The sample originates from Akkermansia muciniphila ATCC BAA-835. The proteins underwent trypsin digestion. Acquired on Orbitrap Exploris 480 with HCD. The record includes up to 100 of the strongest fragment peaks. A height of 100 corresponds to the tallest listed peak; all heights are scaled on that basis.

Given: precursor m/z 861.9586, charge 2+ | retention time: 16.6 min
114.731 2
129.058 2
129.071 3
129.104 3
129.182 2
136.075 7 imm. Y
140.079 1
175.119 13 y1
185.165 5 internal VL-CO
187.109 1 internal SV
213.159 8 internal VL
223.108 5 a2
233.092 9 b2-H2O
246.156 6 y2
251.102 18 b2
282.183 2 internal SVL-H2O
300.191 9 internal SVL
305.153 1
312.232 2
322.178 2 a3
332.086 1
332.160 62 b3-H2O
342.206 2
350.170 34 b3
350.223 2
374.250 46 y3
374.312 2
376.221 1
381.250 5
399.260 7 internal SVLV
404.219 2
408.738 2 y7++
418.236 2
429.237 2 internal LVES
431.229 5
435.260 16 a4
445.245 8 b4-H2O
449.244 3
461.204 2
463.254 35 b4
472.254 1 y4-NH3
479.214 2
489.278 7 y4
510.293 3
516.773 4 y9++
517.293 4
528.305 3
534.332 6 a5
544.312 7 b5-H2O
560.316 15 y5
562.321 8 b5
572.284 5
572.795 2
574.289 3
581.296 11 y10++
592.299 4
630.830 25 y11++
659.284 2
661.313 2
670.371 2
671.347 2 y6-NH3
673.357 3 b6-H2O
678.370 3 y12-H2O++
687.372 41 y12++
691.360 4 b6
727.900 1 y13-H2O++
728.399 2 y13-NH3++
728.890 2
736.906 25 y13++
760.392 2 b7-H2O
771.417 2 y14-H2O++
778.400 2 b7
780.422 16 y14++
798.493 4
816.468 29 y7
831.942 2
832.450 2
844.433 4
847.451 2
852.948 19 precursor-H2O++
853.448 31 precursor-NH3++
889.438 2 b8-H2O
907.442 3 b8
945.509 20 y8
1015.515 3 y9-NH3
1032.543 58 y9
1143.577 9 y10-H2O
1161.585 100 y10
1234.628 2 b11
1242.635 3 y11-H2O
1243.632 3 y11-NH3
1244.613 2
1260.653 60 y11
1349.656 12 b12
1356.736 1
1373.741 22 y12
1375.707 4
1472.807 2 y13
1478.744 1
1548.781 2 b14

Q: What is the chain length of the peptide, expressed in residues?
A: Peptide length = 15 residues.

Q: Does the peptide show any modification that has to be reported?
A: Nope.

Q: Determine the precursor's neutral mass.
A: From (m/z − 1.00728) × 2 we get 1721.903 Da.

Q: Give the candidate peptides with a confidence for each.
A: YSVLVESEKQADKAR (high)

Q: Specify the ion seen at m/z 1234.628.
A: m/z 1234.628 is b11: the first 11 residues (YSVLVESEKQA), charge 1+.

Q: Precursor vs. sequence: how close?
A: Compared with the calculated m/z (861.9547), the error amounts to +4.5 ppm.

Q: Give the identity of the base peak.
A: mz=1161.585; ion=y10; description=the last 10 residues (ESEKQADKAR), charge 1+

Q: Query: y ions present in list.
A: y1, y2, y3, y4, y5, y7, y8, y9, y10, y11, y12, y13 and y14.